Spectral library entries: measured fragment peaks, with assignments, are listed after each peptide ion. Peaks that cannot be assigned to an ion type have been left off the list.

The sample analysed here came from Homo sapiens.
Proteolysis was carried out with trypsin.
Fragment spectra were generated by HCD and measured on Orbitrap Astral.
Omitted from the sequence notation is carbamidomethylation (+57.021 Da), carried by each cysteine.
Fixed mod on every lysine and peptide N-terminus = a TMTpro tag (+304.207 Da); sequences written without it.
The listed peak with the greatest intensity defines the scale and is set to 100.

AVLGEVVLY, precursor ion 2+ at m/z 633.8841
136.075 9 immonium Y
295.168 13 y2
300.157 6 int. LGE
376.255 12 b1
475.316 34 b2
588.402 33 b3
645.426 31 b4
774.465 100 b5
873.533 32 b6
972.598 16 b7
Conf.: almost certain

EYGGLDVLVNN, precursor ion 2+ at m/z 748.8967
229.092 8 y2-H2O
230.076 19 y2-NH3
247.102 38 y2
286.138 7 int. GLD
305.212 20 intact tag
329.148 7 y3-NH3
343.161 5 int. GGLD
346.169 7 y3
406.267 6 a1
434.255 23 b1
569.322 6 a2
597.324 12 b2
654.352 6 b3
711.364 29 b4
939.469 100 b6
1038.543 13 b7
1151.629 11 b8
Conf.: almost certain

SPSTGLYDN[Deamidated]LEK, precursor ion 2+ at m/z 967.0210
136.075 8 immonium Y
305.214 66 intact tag
364.249 31 a1
392.246 100 b1
451.320 96 y1
507.210 10 int. LYDN[Deamidated]
576.328 35 b3
580.363 20 y2
693.445 20 y3
734.401 23 b5
847.489 18 b6
958.014 10 precursor-H2O++
1199.633 15 y7
1240.596 19 b9
Conf.: almost certain

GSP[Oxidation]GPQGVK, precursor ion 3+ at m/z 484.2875
143.081 2 int. P[Oxidation]G-CO
155.081 3 int. GP
171.076 4 int. P[Oxidation]G
198.124 4 int. PQ-CO
226.119 25 int. PQ
268.129 2 int. P[Oxidation]GP
283.140 7 int. GPQ
285.155 11 int. QGV
305.214 6 intact tag
362.236 13 b1
396.188 6 int. P[Oxidation]GPQ
408.251 10 y5-NH3++
416.765 5 y5++
421.273 11 a2
431.258 17 b2-H2O
449.269 51 b2
451.321 70 y1
501.799 2 y7++
544.306 2 b3-H2O
550.389 19 y2
562.315 2 b3
591.343 11 a4
601.326 7 b4-H2O
607.411 50 y3
619.339 100 b4
717.456 3 y4-H2O
718.443 16 y4-NH3
735.469 5 y4
844.451 3 b6
901.473 5 b7
Conf.: highly likely